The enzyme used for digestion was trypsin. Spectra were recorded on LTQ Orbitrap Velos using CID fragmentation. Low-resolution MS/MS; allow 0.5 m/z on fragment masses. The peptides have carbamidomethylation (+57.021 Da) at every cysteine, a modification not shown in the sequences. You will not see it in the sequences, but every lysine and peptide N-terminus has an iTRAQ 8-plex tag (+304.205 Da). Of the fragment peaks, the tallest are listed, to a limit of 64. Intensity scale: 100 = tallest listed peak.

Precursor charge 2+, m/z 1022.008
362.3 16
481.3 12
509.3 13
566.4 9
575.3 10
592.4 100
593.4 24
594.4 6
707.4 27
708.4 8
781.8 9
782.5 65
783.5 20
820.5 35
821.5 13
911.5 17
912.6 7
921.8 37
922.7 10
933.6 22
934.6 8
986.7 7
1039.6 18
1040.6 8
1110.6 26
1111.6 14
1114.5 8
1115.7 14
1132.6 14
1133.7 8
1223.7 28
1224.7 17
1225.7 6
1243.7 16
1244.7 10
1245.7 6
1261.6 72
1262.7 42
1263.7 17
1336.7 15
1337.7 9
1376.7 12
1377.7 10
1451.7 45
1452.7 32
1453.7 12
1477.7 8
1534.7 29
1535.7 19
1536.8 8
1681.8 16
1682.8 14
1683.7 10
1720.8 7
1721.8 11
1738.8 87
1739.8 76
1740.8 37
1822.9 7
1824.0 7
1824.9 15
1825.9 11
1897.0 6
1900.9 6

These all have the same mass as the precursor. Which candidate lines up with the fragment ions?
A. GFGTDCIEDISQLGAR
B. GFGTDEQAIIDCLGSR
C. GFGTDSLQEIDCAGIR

Candidate B. Ion types: b and y; matched: 10 for A, 20 for B and 11 for C.

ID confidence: secure
Ion assignments:
y5: 592.4
y11: 1261.6
b5: 782.5
b11: 1451.7
y11 M+1: 1262.7
y7: 820.5
b11 M+1: 1452.7
y14: 1534.7
b9: 1223.7
y6: 707.4
b8: 1110.6
y5 M+1: 593.4
y8: 933.6
b5 M+1: 783.5
y14 M+1: 1535.7
b7: 1039.6
b6: 911.5
b9 M+1: 1224.7
y15: 1681.8
b1: 362.3
y11-H2O: 1243.7
b10: 1336.7
b8 M+1: 1111.6
y10: 1132.6
y10-NH3: 1115.7
y15 M+1: 1682.8
y7 M+1: 821.5
b2: 509.3
y12: 1376.7
a2: 481.3
y12 M+1: 1377.7
y5-NH3: 575.3
b10 M+1: 1337.7
b3: 566.4
y13: 1477.7
y8 M+1: 934.6
y6 M+1: 708.4
y10 M+1: 1133.7
y10-H2O: 1114.5
b7 M+1: 1040.6
b6 M+1: 912.6
y9-H2O: 986.7